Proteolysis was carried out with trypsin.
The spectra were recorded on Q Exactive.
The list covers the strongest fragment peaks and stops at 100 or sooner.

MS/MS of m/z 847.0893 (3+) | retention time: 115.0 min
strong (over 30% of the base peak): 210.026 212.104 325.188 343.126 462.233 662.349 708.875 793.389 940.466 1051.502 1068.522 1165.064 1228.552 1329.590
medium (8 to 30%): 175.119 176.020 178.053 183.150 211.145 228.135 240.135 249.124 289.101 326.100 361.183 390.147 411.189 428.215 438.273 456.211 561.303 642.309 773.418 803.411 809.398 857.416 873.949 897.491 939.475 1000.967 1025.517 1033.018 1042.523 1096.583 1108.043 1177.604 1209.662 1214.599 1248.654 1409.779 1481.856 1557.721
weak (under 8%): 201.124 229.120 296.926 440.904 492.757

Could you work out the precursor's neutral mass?
Neutral mass: 2538.246 Da; formula: (m/z − 1.00728) × 3.

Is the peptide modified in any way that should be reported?
Yes, list carbamidomethylation on C13.

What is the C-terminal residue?
Arginine, R.

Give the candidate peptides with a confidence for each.
IPNITTDKVDLTC(cam)QFMTVTGER
Conf.: 0.99

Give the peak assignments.
793.389 y7; 940.466 y8; 662.349 y6; 325.188 b3; 212.104 internal PN; 1068.522 y9; 1051.502 y18²⁺; 1228.552 y10; 1165.064 y20²⁺; 1329.590 y11; 462.233 y4; 1108.043 y19²⁺; 561.303 y5; 175.119 y1; 1557.721 y13; 438.273 b4; 183.150 a2; 211.145 b2; 361.183 y3; 809.398 y21³⁺; 1000.967 y17²⁺; 228.135 internal NI; 939.475 b16²⁺; 873.949 b15²⁺; 642.309 internal PNITTD; 390.147 internal TC(cam)Q; 201.124 internal TV; 229.120 internal DL